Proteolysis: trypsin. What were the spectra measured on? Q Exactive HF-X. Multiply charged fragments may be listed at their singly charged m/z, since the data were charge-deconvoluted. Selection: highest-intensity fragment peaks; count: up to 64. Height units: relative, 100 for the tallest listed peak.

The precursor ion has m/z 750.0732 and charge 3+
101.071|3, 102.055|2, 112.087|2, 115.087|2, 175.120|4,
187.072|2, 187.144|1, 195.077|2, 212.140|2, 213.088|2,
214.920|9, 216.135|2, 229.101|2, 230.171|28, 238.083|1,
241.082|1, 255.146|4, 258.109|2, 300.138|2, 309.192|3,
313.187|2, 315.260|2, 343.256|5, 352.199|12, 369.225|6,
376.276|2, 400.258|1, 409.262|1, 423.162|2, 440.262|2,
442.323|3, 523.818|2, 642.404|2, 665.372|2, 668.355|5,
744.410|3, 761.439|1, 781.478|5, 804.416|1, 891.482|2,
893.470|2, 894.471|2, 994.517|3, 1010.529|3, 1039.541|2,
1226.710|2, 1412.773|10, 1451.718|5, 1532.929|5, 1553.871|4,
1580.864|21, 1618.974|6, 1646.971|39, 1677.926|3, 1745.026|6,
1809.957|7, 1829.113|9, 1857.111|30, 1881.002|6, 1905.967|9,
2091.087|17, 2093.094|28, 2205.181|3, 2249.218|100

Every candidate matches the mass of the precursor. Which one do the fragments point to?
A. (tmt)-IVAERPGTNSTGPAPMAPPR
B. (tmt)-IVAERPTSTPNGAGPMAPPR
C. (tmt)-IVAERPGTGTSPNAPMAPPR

Best fit: A
Matched b and y ions stand at 13 for A, 10 for B and 10 for C.

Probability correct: 99%
Fragment ions:
m/z 175.120: y1
m/z 369.225: y3
m/z 440.262: y4
m/z 668.355: y6
m/z 893.470: y9
m/z 994.517: y10
m/z 1905.967: y19
m/z 343.256: b1
m/z 442.323: b2
m/z 642.404: b4
m/z 1412.773: b12
m/z 1580.864: b14
m/z 1677.926: b15
m/z 255.146: y2-NH3
m/z 352.199: y3-NH3
m/z 781.478: b5-NH3
m/z 315.260: a1
m/z 300.138: internal APM
m/z 102.055: Imm-E
m/z 112.087: Imm-R-NH3
m/z 230.171: whole tag
m/z 894.471: y9 13C